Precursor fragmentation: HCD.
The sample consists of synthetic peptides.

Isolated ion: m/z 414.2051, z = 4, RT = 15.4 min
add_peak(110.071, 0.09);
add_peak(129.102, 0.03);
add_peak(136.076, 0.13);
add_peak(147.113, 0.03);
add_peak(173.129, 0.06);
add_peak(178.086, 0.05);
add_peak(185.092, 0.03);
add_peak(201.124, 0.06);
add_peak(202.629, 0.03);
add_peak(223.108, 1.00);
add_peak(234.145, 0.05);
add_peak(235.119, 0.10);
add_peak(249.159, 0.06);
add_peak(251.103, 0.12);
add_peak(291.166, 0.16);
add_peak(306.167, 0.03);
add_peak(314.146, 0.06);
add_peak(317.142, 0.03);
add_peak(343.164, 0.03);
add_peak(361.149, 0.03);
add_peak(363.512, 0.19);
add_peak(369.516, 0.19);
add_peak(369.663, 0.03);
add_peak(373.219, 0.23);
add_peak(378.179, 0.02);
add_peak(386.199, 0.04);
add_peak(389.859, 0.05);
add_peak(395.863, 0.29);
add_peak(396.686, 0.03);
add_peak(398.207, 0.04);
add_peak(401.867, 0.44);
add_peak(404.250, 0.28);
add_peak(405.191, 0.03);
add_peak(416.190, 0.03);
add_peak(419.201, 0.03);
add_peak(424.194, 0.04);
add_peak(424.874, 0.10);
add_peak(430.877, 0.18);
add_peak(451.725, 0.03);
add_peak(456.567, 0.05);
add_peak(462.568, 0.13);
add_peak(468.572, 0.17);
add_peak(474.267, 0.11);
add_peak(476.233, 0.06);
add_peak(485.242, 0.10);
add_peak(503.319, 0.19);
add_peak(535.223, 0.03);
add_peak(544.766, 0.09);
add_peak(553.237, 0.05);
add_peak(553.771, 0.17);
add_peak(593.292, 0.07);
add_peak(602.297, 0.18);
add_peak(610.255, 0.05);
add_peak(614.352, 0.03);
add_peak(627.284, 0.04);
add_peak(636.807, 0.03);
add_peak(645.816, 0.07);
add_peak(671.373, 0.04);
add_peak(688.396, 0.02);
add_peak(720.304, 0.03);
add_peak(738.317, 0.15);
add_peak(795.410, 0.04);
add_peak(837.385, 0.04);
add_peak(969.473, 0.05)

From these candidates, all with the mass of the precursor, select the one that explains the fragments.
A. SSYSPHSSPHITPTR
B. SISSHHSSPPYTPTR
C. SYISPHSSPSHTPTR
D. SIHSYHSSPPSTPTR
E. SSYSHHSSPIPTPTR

Candidate C. Matches (b and y ions) = 2 for A, 4 for B, 15 for C, 4 for D and 2 for E.

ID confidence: near certain
Fragment matches: 110.071 [imm(H)], 136.076 [imm(Y)], 173.129 [internal IS-CO], 185.092 [internal SP], 201.124 [internal IS], 223.108 [a2], 235.119 [internal PH], 251.103 [b2], 306.167 [y5²⁺], 369.516 [y10³⁺], 373.219 [y3], 398.207 [y7²⁺], 401.867 [y11³⁺], 430.877 [y12³⁺], 468.572 [y13³⁺], 474.267 [y4], 476.233 [y9-H2O²⁺], 485.242 [y9²⁺], 544.766 [y10-H2O²⁺], 553.771 [y10²⁺], 593.292 [y11-H2O²⁺], 602.297 [y11²⁺], 636.807 [y12-H2O²⁺], 645.816 [y12²⁺], 795.410 [y7], 969.473 [y9]